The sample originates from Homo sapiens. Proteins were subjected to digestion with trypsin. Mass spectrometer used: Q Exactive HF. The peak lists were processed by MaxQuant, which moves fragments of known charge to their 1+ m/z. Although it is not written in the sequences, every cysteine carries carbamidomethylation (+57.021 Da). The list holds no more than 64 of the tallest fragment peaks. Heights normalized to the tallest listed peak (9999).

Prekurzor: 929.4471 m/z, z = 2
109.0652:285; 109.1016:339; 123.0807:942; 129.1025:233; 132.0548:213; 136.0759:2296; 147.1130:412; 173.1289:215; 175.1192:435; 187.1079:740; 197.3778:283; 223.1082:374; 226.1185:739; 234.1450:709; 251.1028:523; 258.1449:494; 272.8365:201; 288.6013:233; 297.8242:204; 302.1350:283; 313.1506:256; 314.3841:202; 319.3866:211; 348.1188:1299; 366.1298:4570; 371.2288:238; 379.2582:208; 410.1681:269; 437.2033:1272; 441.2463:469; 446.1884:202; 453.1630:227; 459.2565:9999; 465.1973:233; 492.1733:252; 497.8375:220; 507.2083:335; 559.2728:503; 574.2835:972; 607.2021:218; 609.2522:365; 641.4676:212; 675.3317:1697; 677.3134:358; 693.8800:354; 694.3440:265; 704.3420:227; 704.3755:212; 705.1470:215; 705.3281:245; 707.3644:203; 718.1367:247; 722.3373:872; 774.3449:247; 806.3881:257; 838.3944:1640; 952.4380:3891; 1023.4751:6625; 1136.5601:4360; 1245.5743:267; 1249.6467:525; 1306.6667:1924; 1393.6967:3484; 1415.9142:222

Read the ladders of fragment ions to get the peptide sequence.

At charge 2+, a precursor m/z of 929.4471 gives a neutral mass of 1856.880 Da.

For the y series, read from the C-terminus and start from water plus a proton (19.018):
y1 147.1130: +128.0952 = K
y2 234.1450: +87.0320 = S
y4 459.2565: +225.1115 = a mass that would fit P + Q
y5 574.2835: +115.0270 = D
y6 675.3317: +101.0482 = T
y7 838.3944: +163.0627 = Y
y8 952.4380: +114.0436 = N
y9 1023.4751: +71.0371 = A
y10 1136.5601: +113.0850 = L/I
y11 1249.6467: +113.0866 = L/I
y12 1306.6667: +57.0200 = G
y13 1393.6967: +87.0300 = S
From the last y ion to the intact peptide (MH+): 464.19 = a stretch of undetermined residues

Series: b; read from: N-terminus; start: a proton (1.007):
b2 251.1028: +250.0955 = a mass that would fit S + Y
b3 366.1298: +115.0270 = D
b4 465.1973: +99.0675 = V
b6 609.2522: +144.0549 = a mass that would fit G + S
b7 722.3373: +113.0851 = L/I

Together the steps give <gap 250.0955>DVSGLLANYTD<gap 225.1115>SK, with each open stretch written as its mass. Leu and Ile weigh the same, so both are written L.

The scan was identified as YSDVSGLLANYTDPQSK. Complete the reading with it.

The gap of 250.0955 is YS, calculated 250.095.
The gap of 225.1115 is PQ, calculated 225.111.
Whole peptide: calculated 1856.879 Da, measured 1856.880.

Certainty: 0.99
Interpreted peaks: 129.1025 = y1-H2O, 136.0759 = Y immonium, 147.1130 = y1, 187.1079 = internal VS, 223.1082 = a2, 226.1185 = internal PQ, 234.1450 = y2, 251.1028 = b2, 258.1449 = internal SGL, 302.1350 = internal SDV, 313.1506 = internal PQS, 348.1188 = b3-H2O, 366.1298 = b3, 371.2288 = internal SGLL, 437.2033 = a4, 441.2463 = y4-H2O, 459.2565 = y4, 465.1973 = b4, 574.2835 = y5, 609.2522 = b6, 675.3317 = y6, 694.3440 = a7, 722.3373 = b7, 838.3944 = y7, 952.4380 = y8, 1023.4751 = y9, 1136.5601 = y10, 1249.6467 = y11, 1306.6667 = y12, 1393.6967 = y13